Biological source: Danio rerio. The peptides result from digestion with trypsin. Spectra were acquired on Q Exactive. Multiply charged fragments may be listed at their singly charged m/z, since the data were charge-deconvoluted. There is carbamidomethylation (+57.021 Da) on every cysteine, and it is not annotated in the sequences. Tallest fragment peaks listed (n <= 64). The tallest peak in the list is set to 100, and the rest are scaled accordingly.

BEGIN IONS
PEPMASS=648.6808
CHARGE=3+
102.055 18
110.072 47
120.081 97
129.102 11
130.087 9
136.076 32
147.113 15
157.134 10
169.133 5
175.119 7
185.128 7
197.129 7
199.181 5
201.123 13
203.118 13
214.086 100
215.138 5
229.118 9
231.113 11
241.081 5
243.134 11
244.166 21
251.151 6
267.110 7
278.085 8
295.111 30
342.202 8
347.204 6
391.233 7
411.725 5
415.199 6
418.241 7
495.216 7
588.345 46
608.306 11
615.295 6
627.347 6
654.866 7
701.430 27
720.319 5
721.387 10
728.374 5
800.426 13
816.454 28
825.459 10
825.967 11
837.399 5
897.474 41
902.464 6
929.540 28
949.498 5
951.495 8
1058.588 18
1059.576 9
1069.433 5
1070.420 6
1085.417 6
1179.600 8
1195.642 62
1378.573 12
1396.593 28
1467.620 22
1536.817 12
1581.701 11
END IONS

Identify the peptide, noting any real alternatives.
FM[Oxidation]IDIIHELDIGLAATR
Reliability: very high

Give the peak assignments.
102.055 = immonium E, 110.072 = immonium H, 120.081 = immonium F, 157.134 = LA-CO internal, 175.119 = y1, 185.128 = LA internal, 201.123 = ID-CO internal, 215.138 = EL-CO internal, 229.118 = ID internal, 231.113 = b2-CH4SO, 243.134 = EL internal, 251.151 = IH internal, 267.110 = HE internal, 295.111 = b2, 342.202 = IDI internal, 347.204 = y3, 418.241 = y4, 495.216 = HELD internal, 588.345 = y6, 627.347 = precursor-CH4SO+++, 654.866 = y12++, 701.430 = y7, 816.454 = y8, 825.459 = y15++, 825.967 = y15++ iso1, 929.540 = y9, 951.495 = b8-CH4SO, 1058.588 = y10, 1179.600 = b10-CH4SO, 1195.642 = y11, 1536.817 = y14

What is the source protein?
Matrilin-4 isoform X1 (matn4, A0AC58JRA4), residues 57 to 73.

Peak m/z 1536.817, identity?
The ion observed at m/z 1536.817 is y14. It represents the last 14 residues (DIIHELDIGLAATR), charge 1+.

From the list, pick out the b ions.
b2.

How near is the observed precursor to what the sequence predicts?
We calculate m/z 648.6802, so the error is +1.0 ppm.